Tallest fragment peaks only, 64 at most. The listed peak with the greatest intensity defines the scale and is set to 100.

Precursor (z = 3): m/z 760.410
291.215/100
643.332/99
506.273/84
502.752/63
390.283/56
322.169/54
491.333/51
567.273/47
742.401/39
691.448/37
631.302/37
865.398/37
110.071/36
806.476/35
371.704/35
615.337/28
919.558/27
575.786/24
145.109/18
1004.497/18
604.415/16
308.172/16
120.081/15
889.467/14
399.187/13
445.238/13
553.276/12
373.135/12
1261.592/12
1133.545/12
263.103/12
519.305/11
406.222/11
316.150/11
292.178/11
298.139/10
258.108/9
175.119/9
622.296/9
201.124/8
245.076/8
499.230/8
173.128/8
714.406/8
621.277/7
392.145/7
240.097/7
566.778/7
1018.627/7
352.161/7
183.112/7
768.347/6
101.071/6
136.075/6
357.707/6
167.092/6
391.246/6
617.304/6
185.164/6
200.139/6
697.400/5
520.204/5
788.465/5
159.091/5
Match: [iTRAQ4plex]-FVDHVFDEQVIDSLTVK[iTRAQ4plex]
ID confidence: 0.99
Also possible: none
Modified residues: an iTRAQ 4-plex tag on the N-terminus and an iTRAQ 4-plex tag on K17 | Elemental formula: C99[13C]6H163N23[15N]2O31 | Monoisotopic mass: 2278.2089 Da | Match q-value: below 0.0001 | From protein: Dolichyl-diphosphooligosaccharide--protein glycosyltransferase subunit 1 (Rpn1, Q91YQ5) | Location: 356-372 | Organism: Mus musculus | Precursor neutral mass: 2278.208 Da | Order taken from the database: none
Fragment matches: y1 = 291.215, y2 = 390.283, y3 = 491.333, y4 = 604.415, y5 = 691.448, y6 = 806.476, y7 = 919.558, y8 = 1018.627, b1 = 292.178, b2 = 391.246, b3 = 506.273, b4 = 643.332, b4++ = 322.169, b5 = 742.401, b5++ = 371.704, b6 = 889.467, b6++ = 445.238, b7 = 1004.497, b7++ = 502.752, b8 = 1133.545, b8++ = 567.273, b9 = 1261.592, b9++ = 631.302, y6-H2O = 788.465, b9-H2O++ = 622.296, a4 = 615.337, a5 = 714.406, int. SL-CO = 173.128, int. SL-H2O = 183.112, int. SL = 201.124, int. EQ-H2O = 240.097, int. DE = 245.076, int. EQ = 258.108, int. FD = 263.103, int. IDS-H2O = 298.139, int. IDS = 316.150, int. VDH = 352.161, int. DEQ = 373.135, int. FDE = 392.145, int. DHVF = 499.230, int. FDEQ = 520.204, Imm-Q = 101.071, Imm-H = 110.071, Imm-F = 120.081, intact tag = 145.109

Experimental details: Source species: Mus musculus. Sample details: material: sperm; itraq mix: Cmtm4 knockout and wild type. Protease used: trypsin. Spectrometer: Q Exactive.